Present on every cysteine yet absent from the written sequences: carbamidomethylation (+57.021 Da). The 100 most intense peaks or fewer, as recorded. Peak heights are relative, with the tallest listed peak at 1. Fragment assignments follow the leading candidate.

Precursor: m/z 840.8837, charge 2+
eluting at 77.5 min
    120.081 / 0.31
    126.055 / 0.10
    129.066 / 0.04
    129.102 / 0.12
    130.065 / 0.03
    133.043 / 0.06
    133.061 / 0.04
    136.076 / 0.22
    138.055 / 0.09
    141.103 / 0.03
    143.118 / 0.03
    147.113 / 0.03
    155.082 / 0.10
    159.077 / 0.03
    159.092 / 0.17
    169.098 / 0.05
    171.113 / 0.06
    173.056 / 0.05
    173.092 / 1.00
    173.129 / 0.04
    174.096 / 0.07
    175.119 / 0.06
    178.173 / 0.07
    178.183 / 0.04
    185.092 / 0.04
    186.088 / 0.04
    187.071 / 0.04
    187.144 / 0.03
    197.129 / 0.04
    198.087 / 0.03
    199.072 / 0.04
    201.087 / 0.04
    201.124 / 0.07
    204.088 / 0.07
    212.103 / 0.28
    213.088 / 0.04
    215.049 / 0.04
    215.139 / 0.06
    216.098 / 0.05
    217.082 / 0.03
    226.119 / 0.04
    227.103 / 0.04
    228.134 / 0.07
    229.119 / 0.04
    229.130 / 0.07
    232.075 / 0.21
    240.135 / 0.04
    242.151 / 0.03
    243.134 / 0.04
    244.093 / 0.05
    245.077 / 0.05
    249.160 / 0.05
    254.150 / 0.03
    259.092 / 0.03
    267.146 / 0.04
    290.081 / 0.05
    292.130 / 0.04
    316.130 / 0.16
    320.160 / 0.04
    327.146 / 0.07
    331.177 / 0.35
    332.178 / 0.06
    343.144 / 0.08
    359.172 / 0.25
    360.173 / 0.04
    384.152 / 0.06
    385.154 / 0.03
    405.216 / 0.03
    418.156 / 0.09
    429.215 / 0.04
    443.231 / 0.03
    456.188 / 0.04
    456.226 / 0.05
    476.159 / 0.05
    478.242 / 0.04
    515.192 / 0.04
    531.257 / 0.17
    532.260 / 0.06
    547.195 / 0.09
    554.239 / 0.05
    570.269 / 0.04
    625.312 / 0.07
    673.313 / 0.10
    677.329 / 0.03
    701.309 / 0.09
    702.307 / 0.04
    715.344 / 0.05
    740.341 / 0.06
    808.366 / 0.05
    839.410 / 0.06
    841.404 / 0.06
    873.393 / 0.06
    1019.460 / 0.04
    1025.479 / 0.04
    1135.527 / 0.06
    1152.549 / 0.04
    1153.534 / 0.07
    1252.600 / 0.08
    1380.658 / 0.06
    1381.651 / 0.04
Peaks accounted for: y2 +PG at 173.092, y3 +F at 320.160, y6 +PGG at 531.257, y10 at 873.393, b3 +LYQ at 405.216, b7 at 677.329, b8 +M at 808.366, b11 +PGG at 1019.460, y2-H2O at 155.082, y4-H2O at 359.172, a2 at 249.160, internal AGG at 186.088, internal SAG-H2O at 198.087, internal PGG at 212.103, internal SAG at 216.098, internal GGMP at 343.144, internal PGGFP at 456.226, imm(F) at 120.081, imm(Y) at 136.076, y2 13C at 174.096, y4-H2O 13C at 360.173, y6 13C at 532.260
Possible sequences:
- LYQSAGGMPGGMPGGFPG: 90%
Modified residues: none | Formula: C74H109N19O22S2 | Calculated mass: 1679.7436 Da | Bond coverage: 7 of 17 | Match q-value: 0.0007 | Cleavage: one end was not made by the enzyme

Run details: Experimental condition: organism: Mus musculus; material: brain; treatment: sialidase. Peptides were generated by digestion with trypsin. Run on Orbitrap Fusion Lumos, fragmented with HCD.